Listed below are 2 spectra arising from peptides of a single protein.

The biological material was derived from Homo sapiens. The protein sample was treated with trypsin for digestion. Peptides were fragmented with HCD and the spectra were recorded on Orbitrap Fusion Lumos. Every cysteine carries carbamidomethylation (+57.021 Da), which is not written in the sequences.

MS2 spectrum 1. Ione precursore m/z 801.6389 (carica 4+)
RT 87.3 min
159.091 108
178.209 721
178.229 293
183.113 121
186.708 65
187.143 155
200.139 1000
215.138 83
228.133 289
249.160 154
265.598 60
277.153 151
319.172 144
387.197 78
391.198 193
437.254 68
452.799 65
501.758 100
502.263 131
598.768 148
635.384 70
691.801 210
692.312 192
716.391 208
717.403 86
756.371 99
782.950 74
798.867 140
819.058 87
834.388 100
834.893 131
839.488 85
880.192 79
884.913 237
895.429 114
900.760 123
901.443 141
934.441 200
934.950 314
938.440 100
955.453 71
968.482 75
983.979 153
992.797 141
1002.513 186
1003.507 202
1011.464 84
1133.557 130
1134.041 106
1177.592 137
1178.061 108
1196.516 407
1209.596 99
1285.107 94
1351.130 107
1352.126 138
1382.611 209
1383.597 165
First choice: NIYLMDTSGK[+114.0429]VVTATLWGEDADKFDGSR
Conf.: 0.99
Annotated peaks:
a2 200.139
y11 1196.516
y17 2+ iso1 934.950
b2 228.133
y16 2+ 884.913
y12 2+ 691.801
y12 1382.611
y17 2+ 934.441
b3 391.198
internal-TL-CO 187.143
internal-IY-CO 249.160
y18 2+ 983.979
internal-IY 277.153
y11 2+ 598.768
y3 319.172
y26 3+ 992.797
y14 2+ 798.867
y15 2+ iso1 834.893
y20 2+ 1133.557
y24 3+ 900.760
y8 895.429
imm. W 159.091
y15 2+ 834.388
b8 938.440
y23 2+ 1285.107
internal-TL 215.138
internal-SGK[+114.0429] 387.197

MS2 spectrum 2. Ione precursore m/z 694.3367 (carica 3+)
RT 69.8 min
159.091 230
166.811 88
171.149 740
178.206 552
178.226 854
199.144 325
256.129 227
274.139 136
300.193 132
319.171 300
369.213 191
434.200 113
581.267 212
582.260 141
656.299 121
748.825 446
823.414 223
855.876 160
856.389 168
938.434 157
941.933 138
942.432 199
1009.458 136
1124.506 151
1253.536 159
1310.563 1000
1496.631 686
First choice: VVTATLWGEDADK[+114.0429]FDGSR
Conf.: 0.99
Annotated peaks:
y11 1310.563
a2 171.149
y12 1496.631
y12 2+ 748.825
b2 199.144
y3 319.171
imm. W 159.091
internal-TAT-H2O 256.129
y6 823.414
y5 581.267
y16 2+ iso1 942.432
y14 2+ 855.876
y10 1253.536
y7 938.434
y9 1124.506
y16 2+ 941.933
y8 1009.458
internal-TAT 274.139
b3 300.193
y4 434.200

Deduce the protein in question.
Replication protein A 70 kDa DNA-binding subunit (RPA1, P27694).

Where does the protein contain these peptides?
NIYLMDTSGKVVTATLWGEDADKFDGSR (345-372), VVTATLWGEDADKFDGSR (355-372).

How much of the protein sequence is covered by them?
The peptides cover 28 of the 616 residues, i.e. 5%.